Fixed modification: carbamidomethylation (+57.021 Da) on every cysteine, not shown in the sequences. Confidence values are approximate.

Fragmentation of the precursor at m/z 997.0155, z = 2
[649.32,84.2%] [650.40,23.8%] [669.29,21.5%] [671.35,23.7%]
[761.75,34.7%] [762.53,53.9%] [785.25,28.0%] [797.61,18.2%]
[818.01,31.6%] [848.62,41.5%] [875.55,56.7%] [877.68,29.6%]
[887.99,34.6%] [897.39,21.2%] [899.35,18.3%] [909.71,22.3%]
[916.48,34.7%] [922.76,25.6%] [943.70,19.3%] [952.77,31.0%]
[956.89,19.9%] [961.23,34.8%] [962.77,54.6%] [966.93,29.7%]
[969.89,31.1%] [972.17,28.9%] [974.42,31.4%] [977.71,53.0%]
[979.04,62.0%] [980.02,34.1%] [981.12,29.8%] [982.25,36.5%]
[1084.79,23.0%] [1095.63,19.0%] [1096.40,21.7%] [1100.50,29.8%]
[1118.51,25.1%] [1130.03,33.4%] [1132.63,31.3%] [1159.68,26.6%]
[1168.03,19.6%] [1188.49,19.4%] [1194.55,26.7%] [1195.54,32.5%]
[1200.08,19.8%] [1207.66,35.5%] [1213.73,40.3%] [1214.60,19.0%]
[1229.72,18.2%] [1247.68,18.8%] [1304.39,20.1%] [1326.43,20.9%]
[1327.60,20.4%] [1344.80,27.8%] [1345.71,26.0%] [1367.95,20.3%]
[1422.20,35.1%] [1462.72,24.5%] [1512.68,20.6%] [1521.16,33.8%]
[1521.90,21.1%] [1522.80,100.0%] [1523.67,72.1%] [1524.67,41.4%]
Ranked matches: {"STIASASQDGTVIIWTQSK": "90%"}
Modifications: none
Formula: C86H141N23O31
Error: +0.0 ppm
Observed mass: 1992.016 Da
Residues whose order the peaks leave open: S1-A6, S7-Q8, G10-T11, W15-K19
Annotated peaks: y5 649.32, y7 875.55, y6 762.53, y8 974.42, y10 1132.63, b12-H2O 1100.50, b14 1344.80, b14 iso1 1345.71, b12 1118.51, y13 1462.72, y5 iso1 650.40, b15-H2O 1512.68, y11 1247.68, y11-H2O 1229.72

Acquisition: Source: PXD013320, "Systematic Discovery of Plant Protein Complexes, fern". Taxonomy: Ceratopteris richardii. Recorded for this sample: run type: fraction series; material: frond extract; extract: native extract, size exclusion chromatography. For digestion, trypsin was used. The instrument was Orbitrap Fusion. The fragment scans are low resolution (about ±0.5 m/z).